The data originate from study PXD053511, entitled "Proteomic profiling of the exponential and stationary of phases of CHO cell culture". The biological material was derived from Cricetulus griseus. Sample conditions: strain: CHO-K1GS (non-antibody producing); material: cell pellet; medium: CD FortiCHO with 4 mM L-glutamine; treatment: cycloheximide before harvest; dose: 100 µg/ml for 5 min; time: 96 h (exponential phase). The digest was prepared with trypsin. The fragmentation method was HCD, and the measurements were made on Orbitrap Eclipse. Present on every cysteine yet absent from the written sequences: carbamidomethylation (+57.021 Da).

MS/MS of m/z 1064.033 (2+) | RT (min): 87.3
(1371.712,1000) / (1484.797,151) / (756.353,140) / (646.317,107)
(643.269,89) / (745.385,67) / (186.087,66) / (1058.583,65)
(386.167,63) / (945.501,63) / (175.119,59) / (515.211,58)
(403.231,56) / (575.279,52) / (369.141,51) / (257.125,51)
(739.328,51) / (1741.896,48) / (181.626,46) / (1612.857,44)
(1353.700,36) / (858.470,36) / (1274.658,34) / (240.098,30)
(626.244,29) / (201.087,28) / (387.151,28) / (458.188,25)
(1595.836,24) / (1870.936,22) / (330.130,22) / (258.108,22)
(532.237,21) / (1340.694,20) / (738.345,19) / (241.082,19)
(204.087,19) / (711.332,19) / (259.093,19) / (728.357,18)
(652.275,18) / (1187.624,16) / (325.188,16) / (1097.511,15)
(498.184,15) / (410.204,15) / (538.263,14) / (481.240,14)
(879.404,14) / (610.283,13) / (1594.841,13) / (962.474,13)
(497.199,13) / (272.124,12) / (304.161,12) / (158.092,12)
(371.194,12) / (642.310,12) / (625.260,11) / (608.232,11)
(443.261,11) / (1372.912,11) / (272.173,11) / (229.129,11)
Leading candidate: NAAEEQLPSELSLVAGDVER (prob. 99%)
Molecular formula: C89H147N25O35
Calculated mass: 2126.0491 Da
Peak identities:
(1371.712,1000) = y13 / (1484.797,151) = y14 / (756.353,140) = b7 / (646.317,107) = y6
(643.269,89) = b6 / (745.385,67) = y7 / (186.087,66) = b2 / (1058.583,65) = y10
(386.167,63) = b4 / (945.501,63) = y9 / (175.119,59) = y1 / (515.211,58) = b5
(403.231,56) = y3 / (575.279,52) = y5 / (369.141,51) = b4-NH3 / (257.125,51) = b3
(739.328,51) = b7-NH3 / (1741.896,48) = y16 / (181.626,46) = ? / (1612.857,44) = y15
(1353.700,36) = y13-H2O / (858.470,36) = y8 / (1274.658,34) = y12 / (240.098,30) = b3-NH3
(626.244,29) = b6-NH3 / (201.087,28) = int. AE / (387.151,28) = int. EEQ / (458.188,25) = int. AEEQ
(1595.836,24) = y15-NH3 / (1870.936,22) = y17 / (330.130,22) = int. AEE / (258.108,22) = int. EQ
(532.237,21) = ? / (1340.694,20) = ? / (738.345,19) = b7-H2O / (241.082,19) = int. EE-H2O
(204.087,19) = ? / (711.332,19) = ? / (259.093,19) = int. EE / (728.357,18) = y7-NH3
(652.275,18) = ? / (1187.624,16) = y11 / (325.188,16) = ? / (1097.511,15) = ?
(498.184,15) = b5-NH3 / (410.204,15) = ? / (538.263,14) = ? / (481.240,14) = ?
(879.404,14) = ? / (610.283,13) = ? / (1594.841,13) = y15-H2O / (962.474,13) = ?
(497.199,13) = b5-H2O / (272.124,12) = int. AAE / (304.161,12) = y2 / (158.092,12) = a2
(371.194,12) = int. EQL / (642.310,12) = ? / (625.260,11) = b6-H2O / (608.232,11) = ?
(443.261,11) = ? / (1372.912,11) = ? / (272.173,11) = ? / (229.129,11) = a3